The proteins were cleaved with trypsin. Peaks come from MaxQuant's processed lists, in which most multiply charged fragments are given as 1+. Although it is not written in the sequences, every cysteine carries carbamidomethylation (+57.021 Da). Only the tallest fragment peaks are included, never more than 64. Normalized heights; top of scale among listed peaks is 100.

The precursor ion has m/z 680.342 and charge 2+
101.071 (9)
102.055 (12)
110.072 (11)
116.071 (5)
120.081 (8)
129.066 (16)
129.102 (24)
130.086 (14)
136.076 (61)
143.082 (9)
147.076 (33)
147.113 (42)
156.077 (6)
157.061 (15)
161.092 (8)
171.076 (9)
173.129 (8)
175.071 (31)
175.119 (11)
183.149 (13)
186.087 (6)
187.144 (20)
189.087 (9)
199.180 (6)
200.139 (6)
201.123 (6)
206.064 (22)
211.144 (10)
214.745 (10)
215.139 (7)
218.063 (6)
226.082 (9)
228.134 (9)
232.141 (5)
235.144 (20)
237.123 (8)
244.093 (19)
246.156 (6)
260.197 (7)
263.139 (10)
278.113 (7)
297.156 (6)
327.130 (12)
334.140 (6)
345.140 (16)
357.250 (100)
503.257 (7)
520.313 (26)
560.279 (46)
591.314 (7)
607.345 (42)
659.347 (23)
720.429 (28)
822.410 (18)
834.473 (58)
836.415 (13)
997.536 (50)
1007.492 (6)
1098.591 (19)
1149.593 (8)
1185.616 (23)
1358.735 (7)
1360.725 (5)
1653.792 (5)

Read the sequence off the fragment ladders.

The precursor ion (m/z 680.342, charge 2+) has a neutral mass of 1358.669 Da.

y ions, from the C-terminus, starting at water plus a proton (19.018):
y1 147.113: +128.095 = K
y2 260.197: +113.084 = L/I
y3 357.250: +97.053 = P
y4 520.313: +163.063 = Y
y5 607.345: +87.032 = S
y6 720.429: +113.084 = L/I
y7 834.473: +114.044 = N
y8 997.536: +163.063 = Y
y9 1098.591: +101.055 = T
y10 1185.616: +87.025 = S
Beyond the last y ion, up to the whole peptide (MH+): 174.06 = maybe S + S

Putting the steps together: (174.06 Da)STYNLSYPLK. This is not a full sequence. Each L may be isoleucine.

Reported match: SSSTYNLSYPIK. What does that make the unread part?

The gap of 174.06 is SS, calculated 174.064.
Whole peptide: calculated 1358.672 Da, measured 1358.669.

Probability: 99%
Matched peaks:
147.113 y1
260.197 y2
357.250 y3
520.313 y4
607.345 y5
720.429 y6
834.473 y7
997.536 y8
1098.591 y9
1185.616 y10
175.071 b2
129.102 y1-H2O
130.086 y1-NH3
157.061 b2-H2O
244.093 b3-H2O
345.140 b4-H2O
147.076 a2
161.092 internal ST-CO
171.076 internal ST-H2O
173.129 internal LS-CO
183.149 internal PI-CO
189.087 internal ST
200.139 internal NL-CO
201.123 internal LS
211.144 internal PI
228.134 internal NL
278.113 internal YN
136.076 Imm-Y